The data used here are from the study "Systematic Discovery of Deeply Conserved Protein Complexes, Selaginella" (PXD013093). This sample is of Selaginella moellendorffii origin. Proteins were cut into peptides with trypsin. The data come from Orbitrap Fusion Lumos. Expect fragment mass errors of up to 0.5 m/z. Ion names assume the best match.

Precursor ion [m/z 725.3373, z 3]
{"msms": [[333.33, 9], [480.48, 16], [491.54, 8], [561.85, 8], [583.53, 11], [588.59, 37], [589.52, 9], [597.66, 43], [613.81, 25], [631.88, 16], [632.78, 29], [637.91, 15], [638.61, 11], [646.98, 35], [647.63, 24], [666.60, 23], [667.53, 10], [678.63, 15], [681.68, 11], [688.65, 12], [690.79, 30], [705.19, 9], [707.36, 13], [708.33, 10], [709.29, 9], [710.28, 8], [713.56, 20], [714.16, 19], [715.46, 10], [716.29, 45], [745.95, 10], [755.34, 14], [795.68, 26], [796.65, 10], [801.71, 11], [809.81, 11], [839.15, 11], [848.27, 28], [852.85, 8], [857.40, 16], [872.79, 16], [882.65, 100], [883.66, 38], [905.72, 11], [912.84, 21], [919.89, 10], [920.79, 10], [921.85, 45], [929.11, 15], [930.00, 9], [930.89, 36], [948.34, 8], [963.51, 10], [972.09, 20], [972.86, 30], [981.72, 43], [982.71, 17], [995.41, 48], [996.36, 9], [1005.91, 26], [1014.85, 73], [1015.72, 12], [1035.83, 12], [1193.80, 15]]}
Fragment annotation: 333.33 y2, 480.48 y3, 666.60 y4, 795.68 y5, 882.65 y6, 981.72 y7, 491.54 y7++, 583.53 b5, 920.79 b8, 1193.80 b11, 597.66 b11++, 646.98 b12++, 690.79 b13++, 755.34 b14++, 848.27 b15++, 921.85 b16++, 1014.85 b17++, 588.59 b11-H2O++, 681.68 b13-H2O++, 1035.83 b9 or y8-NH3, 667.53 y4 iso1, 883.66 y6 iso1, 982.71 y7 iso1
Likeliest peptide: AFQHVSSYDSAVSEWFWK
Certainty: 99%
Mods: none
Elemental formula: C103H136N24O29
Theoretical neutral mass: 2172.9905 Da
Bond coverage: 9 of 17
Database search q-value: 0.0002
Observed mass: 2172.990 Da
Order taken from the database: A1-V5, S6-Y8, D9-A11